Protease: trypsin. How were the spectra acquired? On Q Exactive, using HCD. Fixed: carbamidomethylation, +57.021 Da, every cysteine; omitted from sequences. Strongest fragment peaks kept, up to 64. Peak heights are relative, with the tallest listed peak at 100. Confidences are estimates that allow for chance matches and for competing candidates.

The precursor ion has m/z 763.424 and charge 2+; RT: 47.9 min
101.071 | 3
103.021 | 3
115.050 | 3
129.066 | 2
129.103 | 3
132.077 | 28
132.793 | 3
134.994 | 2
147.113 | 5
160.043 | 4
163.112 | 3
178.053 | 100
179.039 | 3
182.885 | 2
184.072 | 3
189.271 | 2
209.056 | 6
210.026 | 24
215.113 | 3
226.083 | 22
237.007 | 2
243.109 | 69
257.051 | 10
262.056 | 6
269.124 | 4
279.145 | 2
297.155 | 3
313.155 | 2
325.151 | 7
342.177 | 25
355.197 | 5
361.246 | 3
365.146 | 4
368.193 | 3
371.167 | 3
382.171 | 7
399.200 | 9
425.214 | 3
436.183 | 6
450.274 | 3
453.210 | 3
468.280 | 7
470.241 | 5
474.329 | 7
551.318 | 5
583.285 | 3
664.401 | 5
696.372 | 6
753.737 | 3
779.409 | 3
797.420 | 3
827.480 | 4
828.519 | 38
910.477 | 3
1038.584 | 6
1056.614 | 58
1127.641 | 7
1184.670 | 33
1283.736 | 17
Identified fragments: {"147.113": "y1", "361.246": "y3", "474.329": "y4", "828.519": "y8", "1056.614": "y10", "1127.641": "y11", "1184.670": "y12", "1283.736": "y13", "243.109": "b2", "342.177": "b3", "399.200": "b4", "470.241": "b5", "129.103": "y1-H2O", "226.083": "b2-NH3", "325.151": "b3-NH3", "382.171": "b4-NH3", "453.210": "b5-NH3", "215.113": "a2", "129.066": "int GA", "355.197": "int PGTV", "468.280": "int PGTVL", "101.071": "imm. Q"}
Candidates:
* NQVGAPMPGTVLTIK, probability 99%
Calculated monoisotopic mass: 1524.8334 Da